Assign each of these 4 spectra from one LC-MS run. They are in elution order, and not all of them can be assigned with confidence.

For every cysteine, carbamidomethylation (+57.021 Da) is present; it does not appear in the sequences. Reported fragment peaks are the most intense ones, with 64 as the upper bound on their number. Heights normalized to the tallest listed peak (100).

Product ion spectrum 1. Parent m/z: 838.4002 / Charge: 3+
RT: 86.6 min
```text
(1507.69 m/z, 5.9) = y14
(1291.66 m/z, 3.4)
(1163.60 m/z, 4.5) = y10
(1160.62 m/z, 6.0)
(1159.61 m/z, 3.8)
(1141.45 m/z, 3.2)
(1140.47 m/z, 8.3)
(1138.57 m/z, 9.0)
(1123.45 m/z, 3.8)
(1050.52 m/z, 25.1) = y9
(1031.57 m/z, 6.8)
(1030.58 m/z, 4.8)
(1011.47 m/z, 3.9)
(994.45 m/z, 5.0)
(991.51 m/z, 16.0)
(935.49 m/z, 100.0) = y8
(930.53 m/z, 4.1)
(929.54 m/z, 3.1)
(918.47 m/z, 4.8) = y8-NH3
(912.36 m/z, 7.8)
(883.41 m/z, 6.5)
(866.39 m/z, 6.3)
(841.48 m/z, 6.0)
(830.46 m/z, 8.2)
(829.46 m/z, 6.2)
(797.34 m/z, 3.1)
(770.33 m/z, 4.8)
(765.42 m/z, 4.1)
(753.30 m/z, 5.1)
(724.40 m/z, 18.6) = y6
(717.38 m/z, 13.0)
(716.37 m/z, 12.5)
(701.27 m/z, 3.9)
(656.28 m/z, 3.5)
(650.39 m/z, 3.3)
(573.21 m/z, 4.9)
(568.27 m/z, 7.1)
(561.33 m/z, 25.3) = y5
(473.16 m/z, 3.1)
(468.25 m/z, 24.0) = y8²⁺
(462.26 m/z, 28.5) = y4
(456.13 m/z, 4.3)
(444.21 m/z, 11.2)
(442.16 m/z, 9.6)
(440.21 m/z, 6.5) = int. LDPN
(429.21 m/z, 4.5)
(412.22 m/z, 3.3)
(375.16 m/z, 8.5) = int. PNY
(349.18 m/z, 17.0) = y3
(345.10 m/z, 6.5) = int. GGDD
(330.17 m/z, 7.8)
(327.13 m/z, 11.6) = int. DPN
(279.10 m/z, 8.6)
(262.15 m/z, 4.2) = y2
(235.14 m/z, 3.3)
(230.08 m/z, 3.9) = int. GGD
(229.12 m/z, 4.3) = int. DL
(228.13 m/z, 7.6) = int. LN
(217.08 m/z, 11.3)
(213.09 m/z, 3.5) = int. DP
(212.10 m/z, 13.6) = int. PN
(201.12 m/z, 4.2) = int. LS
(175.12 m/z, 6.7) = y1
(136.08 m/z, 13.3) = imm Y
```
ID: (ac)-DLNHENLKGGDDLDPNYVLSSR
P(correct): 85%
Other contenders: none
Elemental formula: C106H165N31O40; Neutral mass: 2512.179 Da

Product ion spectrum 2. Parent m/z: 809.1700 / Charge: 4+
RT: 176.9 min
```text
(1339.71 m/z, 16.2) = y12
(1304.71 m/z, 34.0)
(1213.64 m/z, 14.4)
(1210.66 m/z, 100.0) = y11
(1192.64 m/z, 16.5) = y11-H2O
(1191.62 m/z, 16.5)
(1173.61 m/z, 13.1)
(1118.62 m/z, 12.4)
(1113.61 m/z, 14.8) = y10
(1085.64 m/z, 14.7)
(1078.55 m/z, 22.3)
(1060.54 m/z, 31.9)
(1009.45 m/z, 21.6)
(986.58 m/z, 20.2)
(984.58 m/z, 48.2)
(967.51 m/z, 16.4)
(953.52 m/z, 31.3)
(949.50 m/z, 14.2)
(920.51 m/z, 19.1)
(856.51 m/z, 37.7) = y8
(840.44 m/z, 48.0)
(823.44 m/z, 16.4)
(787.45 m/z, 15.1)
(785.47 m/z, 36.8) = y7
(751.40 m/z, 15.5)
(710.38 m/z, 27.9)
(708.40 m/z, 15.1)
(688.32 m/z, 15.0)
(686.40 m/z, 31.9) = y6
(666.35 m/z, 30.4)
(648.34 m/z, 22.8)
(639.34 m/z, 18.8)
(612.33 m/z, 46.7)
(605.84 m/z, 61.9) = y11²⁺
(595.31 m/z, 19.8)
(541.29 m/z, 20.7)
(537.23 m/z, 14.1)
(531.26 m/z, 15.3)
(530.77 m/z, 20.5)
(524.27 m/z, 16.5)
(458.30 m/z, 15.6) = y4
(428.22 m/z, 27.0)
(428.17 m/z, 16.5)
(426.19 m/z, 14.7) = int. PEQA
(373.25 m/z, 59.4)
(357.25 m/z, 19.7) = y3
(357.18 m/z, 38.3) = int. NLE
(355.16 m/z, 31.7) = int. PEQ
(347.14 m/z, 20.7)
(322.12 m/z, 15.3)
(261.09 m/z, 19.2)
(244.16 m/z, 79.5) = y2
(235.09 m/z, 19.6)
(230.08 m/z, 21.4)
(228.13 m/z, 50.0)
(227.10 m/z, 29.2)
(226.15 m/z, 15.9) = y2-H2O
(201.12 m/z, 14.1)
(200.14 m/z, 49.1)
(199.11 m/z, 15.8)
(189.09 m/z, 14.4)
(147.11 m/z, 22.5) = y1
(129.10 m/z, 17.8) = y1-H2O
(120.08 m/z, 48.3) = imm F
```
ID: LQ(deam)QHFRNLEALALDLMEPEQAVDLTLPK
P(correct): 30%
Other contenders: LQQHFRN(deam)LEALALDLMEPEQAVDLTLPK (30%); LQQ(deam)HFRNLEALALDLMEPEQAVDLTLPK (20%); LQQHFRNLEALALDLMEPEQAVDLTLPK as its M+1 isotope (10%)
Neutral mass: 3232.651 Da

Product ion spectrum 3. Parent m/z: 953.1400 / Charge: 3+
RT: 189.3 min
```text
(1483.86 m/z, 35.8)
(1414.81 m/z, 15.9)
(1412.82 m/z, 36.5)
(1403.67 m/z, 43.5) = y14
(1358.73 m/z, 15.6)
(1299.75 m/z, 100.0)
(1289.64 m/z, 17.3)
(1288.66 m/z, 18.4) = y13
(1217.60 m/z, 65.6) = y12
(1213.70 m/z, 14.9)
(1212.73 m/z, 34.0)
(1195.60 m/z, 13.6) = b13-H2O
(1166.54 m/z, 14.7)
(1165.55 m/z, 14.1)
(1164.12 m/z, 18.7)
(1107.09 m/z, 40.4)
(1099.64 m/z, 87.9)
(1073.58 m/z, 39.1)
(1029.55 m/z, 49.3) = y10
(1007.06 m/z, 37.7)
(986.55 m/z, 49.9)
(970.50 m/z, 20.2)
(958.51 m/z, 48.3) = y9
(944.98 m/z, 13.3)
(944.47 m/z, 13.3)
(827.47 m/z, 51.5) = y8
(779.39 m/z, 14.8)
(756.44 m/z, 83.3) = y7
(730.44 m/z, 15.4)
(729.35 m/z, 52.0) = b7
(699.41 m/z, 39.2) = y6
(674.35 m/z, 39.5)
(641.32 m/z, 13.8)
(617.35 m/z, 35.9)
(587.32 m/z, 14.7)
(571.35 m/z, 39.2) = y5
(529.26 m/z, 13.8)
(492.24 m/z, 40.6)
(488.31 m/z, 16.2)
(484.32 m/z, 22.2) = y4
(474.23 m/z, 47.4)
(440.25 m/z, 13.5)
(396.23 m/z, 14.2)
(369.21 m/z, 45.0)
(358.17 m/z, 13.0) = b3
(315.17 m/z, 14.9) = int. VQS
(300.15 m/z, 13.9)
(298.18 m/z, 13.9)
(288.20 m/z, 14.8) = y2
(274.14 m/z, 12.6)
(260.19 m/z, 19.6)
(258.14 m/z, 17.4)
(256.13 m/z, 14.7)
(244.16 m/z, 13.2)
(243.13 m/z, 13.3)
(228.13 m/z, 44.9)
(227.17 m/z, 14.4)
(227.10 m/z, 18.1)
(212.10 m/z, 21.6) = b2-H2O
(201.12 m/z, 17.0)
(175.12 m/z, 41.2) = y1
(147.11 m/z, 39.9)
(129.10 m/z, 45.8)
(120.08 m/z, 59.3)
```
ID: (carb)-SVQSGNLALAASAAAVDAGMAMAGQSPVLR
P(correct): 90%
Other contenders: none
Elemental formula: C118H201N37O41S2; Neutral mass: 2856.398 Da

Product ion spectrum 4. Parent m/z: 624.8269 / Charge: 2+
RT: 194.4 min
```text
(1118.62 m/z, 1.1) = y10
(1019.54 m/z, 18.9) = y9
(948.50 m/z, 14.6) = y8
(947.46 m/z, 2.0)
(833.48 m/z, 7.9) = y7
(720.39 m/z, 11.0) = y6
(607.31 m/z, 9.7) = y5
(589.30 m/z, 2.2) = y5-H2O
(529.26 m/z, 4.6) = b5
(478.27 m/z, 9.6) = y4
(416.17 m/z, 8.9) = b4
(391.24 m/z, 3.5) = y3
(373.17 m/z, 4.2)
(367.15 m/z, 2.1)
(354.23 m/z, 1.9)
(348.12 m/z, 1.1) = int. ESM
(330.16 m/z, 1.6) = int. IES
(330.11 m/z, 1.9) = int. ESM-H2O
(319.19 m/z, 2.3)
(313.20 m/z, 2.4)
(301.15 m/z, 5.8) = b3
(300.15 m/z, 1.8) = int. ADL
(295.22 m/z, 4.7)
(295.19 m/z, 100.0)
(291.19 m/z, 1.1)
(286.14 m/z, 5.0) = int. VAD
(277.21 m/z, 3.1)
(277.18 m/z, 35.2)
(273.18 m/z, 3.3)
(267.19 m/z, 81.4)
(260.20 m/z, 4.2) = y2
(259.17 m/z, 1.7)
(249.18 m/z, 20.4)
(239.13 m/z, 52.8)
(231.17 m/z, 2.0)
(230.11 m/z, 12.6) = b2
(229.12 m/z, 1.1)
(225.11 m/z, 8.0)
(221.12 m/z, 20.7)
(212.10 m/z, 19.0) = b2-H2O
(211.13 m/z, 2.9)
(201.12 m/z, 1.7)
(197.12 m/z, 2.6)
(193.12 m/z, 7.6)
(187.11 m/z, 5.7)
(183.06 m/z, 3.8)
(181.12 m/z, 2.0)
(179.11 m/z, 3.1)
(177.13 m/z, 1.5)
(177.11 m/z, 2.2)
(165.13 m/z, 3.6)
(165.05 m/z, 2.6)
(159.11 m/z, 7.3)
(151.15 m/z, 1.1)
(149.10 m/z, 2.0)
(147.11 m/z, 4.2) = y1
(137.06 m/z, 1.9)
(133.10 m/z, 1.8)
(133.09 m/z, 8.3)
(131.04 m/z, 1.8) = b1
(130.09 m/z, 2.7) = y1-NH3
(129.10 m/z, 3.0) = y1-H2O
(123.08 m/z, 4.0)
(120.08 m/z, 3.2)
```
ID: (carb)-SVADLIESMLK
P(correct): 99%
Other contenders: none
Elemental formula: C53H93N13O19S; Neutral mass: 1247.639 Da

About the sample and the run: Sampled organism(s): Homo sapiens. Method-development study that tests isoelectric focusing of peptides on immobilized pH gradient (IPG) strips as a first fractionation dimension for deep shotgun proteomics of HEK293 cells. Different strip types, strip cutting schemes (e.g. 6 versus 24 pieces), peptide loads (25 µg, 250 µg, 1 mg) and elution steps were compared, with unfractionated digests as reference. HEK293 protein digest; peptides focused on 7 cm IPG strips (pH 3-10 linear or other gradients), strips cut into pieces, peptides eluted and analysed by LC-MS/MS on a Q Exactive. The sample: run type: fraction series; strain: HEK293; material: cells; dose: 1 mg peptide; fraction: 01. Fragmentation | HCD.